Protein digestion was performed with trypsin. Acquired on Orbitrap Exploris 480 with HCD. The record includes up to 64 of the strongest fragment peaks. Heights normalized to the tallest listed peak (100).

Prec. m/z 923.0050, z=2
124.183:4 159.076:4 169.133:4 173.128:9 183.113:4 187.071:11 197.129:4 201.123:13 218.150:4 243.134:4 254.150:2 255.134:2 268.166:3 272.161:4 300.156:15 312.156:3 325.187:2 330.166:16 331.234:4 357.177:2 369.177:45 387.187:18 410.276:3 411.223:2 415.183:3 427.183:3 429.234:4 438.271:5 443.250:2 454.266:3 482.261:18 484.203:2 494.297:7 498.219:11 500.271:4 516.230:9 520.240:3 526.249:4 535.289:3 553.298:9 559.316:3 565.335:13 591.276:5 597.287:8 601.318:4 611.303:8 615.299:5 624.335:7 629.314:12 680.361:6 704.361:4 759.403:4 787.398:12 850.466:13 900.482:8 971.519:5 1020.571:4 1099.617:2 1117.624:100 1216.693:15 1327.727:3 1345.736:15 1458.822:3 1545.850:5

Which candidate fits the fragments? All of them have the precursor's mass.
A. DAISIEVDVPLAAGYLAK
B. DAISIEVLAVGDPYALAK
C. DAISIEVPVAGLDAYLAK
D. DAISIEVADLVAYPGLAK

C = DAISIEVPVAGLDAYLAK. b and y ions that find a matching peak: 14 for A, 14 for B, 18 for C and 13 for D.

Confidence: almost certain, 99%
Labelled peaks: {"a2": 159.08, "VP-CO internal": 169.13, "b2": 187.07, "VP internal": 197.13, "y2-NH3": 201.12, "y2": 218.15, "IE internal": 243.13, "PVA internal": 268.17, "a3": 272.16, "b3": 300.16, "SIE-H2O internal": 312.16, "PVAG internal": 325.19, "SIE internal": 330.17, "y3": 331.23, "AGLD internal": 357.18, "b4-H2O": 369.18, "b4": 387.19, "SIEV internal": 429.23, "PVAGL internal": 438.27, "ISIE internal": 443.25, "b5-H2O": 482.26, "y4": 494.30, "b5": 500.27, "PVAGLD internal": 553.30, "y11 2+": 559.32, "y5": 565.34, "a6": 601.32, "b6-H2O": 611.30, "b6": 629.31, "y6": 680.36, "y8": 850.47, "y10": 1020.57, "y11-H2O": 1099.62, "y11": 1117.62, "y12": 1216.69, "y13-H2O": 1327.73, "y13": 1345.74, "y14": 1458.82, "y15": 1545.85}